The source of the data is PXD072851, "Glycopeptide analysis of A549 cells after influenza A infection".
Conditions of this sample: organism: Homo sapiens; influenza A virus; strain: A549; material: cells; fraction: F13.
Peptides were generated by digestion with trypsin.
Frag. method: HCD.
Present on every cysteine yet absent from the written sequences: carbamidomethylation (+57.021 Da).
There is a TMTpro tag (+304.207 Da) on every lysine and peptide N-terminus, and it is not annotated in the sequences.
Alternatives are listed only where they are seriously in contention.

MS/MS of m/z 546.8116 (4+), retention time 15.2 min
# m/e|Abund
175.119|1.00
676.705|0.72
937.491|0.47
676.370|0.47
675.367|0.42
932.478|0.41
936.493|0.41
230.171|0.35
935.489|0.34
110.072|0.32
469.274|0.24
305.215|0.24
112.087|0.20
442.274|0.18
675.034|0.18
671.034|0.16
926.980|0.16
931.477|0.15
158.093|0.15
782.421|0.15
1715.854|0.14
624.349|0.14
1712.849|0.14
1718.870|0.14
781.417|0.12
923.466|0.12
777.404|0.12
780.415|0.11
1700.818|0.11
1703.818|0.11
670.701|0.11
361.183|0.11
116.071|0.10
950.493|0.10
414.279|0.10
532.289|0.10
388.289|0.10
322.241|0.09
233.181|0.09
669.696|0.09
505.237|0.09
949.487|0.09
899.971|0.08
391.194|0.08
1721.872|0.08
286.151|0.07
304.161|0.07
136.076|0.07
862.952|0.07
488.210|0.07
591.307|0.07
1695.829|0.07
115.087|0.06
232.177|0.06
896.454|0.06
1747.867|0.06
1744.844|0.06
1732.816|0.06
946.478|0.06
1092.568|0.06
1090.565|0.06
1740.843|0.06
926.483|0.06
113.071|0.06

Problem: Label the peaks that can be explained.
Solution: [(110.072, "immonium H"), (112.087, "immonium R-17"), (158.093, "y1-17"), (175.119, "y1"), (286.151, "y2-18"), (304.161, "y2"), (305.215, "tag ion"), (391.194, "y3"), (414.279, "a1"), (442.274, "b1"), (469.274, "y5^2"), (488.210, "y4-17"), (505.237, "y4"), (591.307, "y7^2"), (624.349, "b5^2")]

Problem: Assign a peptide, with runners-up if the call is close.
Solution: HKEEDKNSER
Confidence in the match: 0.99
Alternative assignments: none found

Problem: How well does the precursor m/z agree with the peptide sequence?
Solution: Error in ppm: +2.6 (calculated m/z 546.8102).

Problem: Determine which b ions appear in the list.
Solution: b1 and b5.

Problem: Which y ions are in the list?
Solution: y1, y2, y3, y4, y5 and y7.

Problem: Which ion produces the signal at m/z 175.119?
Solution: mz=175.119; ion=y1; description=the last residue (R), charge 1+